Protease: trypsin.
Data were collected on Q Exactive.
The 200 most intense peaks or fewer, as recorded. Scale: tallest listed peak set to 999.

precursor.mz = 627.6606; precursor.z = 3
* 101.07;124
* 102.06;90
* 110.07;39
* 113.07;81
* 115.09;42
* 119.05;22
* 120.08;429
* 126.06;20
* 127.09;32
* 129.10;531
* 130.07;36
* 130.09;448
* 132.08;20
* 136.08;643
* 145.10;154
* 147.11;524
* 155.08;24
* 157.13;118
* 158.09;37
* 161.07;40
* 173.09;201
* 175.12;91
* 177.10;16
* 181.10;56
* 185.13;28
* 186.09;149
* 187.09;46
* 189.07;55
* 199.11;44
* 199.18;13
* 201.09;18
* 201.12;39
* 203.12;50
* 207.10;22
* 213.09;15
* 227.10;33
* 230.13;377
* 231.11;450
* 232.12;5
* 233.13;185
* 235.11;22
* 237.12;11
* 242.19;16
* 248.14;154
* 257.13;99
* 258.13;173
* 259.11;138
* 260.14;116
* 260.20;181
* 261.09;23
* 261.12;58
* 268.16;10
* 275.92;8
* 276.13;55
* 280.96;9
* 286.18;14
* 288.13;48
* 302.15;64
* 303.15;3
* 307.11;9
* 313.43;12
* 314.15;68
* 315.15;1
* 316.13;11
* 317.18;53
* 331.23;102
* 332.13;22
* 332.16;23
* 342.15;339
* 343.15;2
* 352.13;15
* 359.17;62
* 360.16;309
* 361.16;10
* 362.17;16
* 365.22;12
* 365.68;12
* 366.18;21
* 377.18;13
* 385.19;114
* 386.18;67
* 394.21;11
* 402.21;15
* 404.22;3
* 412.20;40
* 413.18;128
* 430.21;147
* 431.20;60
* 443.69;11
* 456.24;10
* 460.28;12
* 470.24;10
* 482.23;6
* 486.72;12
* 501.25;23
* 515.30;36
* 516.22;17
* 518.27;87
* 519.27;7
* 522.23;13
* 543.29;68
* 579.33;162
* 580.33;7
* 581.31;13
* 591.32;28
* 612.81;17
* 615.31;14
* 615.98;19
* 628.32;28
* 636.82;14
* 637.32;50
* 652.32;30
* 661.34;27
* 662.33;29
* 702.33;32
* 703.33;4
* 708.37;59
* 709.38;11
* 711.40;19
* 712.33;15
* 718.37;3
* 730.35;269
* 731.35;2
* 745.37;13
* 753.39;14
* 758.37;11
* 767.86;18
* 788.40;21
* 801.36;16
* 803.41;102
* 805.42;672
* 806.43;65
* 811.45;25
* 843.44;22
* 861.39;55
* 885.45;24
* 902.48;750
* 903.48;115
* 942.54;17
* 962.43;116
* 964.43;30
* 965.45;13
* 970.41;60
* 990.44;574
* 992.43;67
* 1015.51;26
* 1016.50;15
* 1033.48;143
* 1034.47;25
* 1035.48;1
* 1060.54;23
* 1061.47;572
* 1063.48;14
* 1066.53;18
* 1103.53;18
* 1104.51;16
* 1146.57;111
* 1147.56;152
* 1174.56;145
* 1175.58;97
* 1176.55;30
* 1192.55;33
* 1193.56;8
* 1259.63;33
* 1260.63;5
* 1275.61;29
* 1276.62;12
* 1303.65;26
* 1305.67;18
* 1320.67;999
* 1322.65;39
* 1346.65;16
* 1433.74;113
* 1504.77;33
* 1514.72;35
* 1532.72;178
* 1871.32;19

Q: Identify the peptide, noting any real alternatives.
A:
1) QFTALPYTRPDMEALK	0.99

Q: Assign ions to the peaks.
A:
- a1, 101.07
- imm E, 102.06
- imm F, 120.08
- y1-18, 129.10
- y1-17, 130.09
- imm Y, 136.08
- y1, 147.11
- y2-18, 242.19
- a2, 248.14
- b2-18, 258.13
- b2-17, 259.11
- y2, 260.20
- int. TAL-18, 268.16
- b2, 276.13
- int. TAL, 286.18
- y3, 331.23
- int. MEA, 332.13
- b3-18, 359.17
- b3-17, 360.16
- b3-17 iso1, 361.16
- int. PYT, 362.17
- b3, 377.18
- b4-18, 430.21
- y4, 460.28
- int. PYTR, 518.27
- int. PYTR iso1, 519.27
- b5-18, 543.29
- y5, 591.32
- b11-18^2, 636.82
- b11-17^2, 637.32
- y11-17^2, 652.32
- b12-18^2, 702.33
- y12-18^2, 708.37
- int. PYTRPD, 730.35
- int. PYTRPD iso1, 731.35
- y7, 803.41
- y9, 1060.54
- y11-17, 1303.65
- y11, 1320.67
- y12, 1433.74
- y13, 1504.77
- b13-18, 1532.72
Likely interfering peptide: GMYPPESGLFR [z=2] - y1 175.12, b2 189.07, b3 352.13, y5 579.33, y7 805.42, y8 902.48